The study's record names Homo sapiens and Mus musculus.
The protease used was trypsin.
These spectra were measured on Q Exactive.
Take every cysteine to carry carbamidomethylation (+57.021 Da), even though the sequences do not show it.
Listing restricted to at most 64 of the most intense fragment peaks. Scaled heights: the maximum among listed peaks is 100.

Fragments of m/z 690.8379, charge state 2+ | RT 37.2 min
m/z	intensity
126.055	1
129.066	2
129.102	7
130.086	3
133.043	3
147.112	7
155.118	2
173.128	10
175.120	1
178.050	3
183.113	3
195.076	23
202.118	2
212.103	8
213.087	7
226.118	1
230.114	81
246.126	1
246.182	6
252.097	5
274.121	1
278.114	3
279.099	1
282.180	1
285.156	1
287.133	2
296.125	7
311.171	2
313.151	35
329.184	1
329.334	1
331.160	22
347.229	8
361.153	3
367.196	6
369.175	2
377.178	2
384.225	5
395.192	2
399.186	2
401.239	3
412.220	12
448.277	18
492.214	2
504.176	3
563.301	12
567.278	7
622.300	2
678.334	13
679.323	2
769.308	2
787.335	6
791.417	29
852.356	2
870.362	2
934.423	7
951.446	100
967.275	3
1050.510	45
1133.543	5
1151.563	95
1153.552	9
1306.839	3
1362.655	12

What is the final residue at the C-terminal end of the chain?
K, that is, lysine.

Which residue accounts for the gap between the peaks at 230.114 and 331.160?
They sit 101.046 apart, and that matches threonine (T) (residue mass 101.048).

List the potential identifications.
TQTVCLDDTTVK (99%)

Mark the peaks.
129.102 [y1-H2O], 130.086 [y1-NH3], 133.043 [Imm-C(cam)], 147.112 [y1], 202.118 [a2], 212.103 [b2-H2O], 213.087 [b2-NH3], 230.114 [b2], 246.126 [CL-CO internal], 246.182 [y2], 274.121 [CL internal], 311.171 [QTV-H2O internal], 313.151 [b3-H2O], 329.184 [QTV internal], 331.160 [b3], 347.229 [y3], 361.153 [TVC internal], 412.220 [b4-H2O], 448.277 [y4], 504.176 [CLDD internal], 563.301 [y5], 567.278 [y10-H2O++], 678.334 [y6], 791.417 [y7], 934.423 [y8-NH3], 951.446 [y8], 1050.510 [y9], 1133.543 [y10-H2O], 1151.563 [y10]

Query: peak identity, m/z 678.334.
m/z 678.334: y6, the last 6 residues (DDTTVK), charge 1+.